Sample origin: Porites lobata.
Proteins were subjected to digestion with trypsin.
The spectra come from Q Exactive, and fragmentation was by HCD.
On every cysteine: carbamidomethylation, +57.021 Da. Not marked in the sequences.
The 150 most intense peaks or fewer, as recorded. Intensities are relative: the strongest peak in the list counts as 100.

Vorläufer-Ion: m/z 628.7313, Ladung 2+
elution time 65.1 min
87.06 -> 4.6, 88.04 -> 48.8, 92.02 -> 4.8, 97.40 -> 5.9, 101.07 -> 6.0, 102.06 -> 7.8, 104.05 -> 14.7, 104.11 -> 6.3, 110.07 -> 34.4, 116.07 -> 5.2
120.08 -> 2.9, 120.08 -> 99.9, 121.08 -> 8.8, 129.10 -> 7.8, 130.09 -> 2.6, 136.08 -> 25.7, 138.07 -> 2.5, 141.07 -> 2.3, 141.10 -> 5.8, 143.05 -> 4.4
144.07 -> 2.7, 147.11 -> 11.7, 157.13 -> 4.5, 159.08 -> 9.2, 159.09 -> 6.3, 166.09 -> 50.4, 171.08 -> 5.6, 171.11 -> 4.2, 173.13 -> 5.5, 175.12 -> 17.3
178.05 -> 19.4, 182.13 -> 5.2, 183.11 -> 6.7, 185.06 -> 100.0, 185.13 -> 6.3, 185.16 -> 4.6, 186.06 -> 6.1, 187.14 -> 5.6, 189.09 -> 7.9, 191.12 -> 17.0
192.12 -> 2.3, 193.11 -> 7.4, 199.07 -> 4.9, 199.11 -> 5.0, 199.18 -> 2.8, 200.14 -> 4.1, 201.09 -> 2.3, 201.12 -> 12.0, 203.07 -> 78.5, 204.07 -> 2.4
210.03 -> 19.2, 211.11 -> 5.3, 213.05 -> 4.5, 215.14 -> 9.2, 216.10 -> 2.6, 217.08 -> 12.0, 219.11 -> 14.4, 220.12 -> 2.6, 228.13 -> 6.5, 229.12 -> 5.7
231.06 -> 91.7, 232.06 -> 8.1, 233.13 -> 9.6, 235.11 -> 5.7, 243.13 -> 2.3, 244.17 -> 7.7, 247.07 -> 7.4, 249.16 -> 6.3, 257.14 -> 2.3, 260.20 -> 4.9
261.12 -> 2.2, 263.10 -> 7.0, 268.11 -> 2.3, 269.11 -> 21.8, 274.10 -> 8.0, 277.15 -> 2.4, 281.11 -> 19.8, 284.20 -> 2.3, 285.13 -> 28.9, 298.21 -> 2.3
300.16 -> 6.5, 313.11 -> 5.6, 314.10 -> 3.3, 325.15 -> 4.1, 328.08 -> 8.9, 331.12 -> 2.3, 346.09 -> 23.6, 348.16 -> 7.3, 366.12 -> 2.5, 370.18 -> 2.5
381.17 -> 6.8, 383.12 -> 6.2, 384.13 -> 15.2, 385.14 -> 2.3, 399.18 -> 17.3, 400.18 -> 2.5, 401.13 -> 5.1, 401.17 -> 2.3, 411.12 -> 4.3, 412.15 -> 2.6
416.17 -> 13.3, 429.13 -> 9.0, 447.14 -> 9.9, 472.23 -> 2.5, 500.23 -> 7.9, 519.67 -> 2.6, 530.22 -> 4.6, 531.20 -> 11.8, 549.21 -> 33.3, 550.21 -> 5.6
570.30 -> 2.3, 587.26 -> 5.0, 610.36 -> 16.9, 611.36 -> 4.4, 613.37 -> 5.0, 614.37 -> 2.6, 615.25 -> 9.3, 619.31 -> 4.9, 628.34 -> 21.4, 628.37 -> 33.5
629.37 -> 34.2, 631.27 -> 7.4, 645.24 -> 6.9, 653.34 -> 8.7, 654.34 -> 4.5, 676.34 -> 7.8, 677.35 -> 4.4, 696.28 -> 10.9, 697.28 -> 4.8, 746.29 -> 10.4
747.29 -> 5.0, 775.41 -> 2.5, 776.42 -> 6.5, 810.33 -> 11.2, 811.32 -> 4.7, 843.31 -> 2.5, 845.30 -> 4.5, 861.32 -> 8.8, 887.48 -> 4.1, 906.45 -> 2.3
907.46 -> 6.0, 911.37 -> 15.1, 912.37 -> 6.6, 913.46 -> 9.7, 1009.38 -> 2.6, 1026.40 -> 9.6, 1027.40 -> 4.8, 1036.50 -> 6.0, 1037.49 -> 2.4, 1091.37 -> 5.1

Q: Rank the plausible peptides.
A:
  DDDTNFHMDF	very strong

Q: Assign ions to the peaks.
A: {"120.08": "imm F", "231.06": "b2+", "203.07": "a2+", "166.09": "y1+", "88.04": "a1+", "110.07": "imm H", "549.21": "y4+", "285.13": "int FH", "346.09": "b3+", "269.11": "int HM", "281.11": "y2+", "399.18": "int NFH", "384.13": "int HMD", "911.37": "y7+", "104.05": "imm M", "416.17": "int FHM", "217.08": "int DT", "531.20": "y4-H2O+", "810.33": "y6+", "696.28": "y5+", "447.14": "b4+", "1026.40": "y8+", "429.13": "b4-H2O+", "328.08": "b3-H2O+", "121.08": "imm F iso1", "232.06": "b2+ iso1", "189.09": "int DT-CO", "500.23": "int TNFH", "247.07": "int MD", "263.10": "y2-H2O+", "912.37": "y7+ iso1", "550.21": "y4+ iso1", "313.11": "int DTN-H2O", "1091.37": "b9+", "199.07": "int DT-H2O", "697.28": "y5+ iso1", "1027.40": "y8+ iso1", "530.22": "int NFHM", "87.06": "imm N", "213.05": "b2-H2O+", "845.30": "b7+", "412.15": "y3+", "1009.38": "y8-NH3+", "216.10": "int TN", "400.18": "int NFH iso1", "204.07": "a2+ iso1", "385.14": "int HMD iso1", "257.14": "int FH-CO", "331.12": "int DTN"}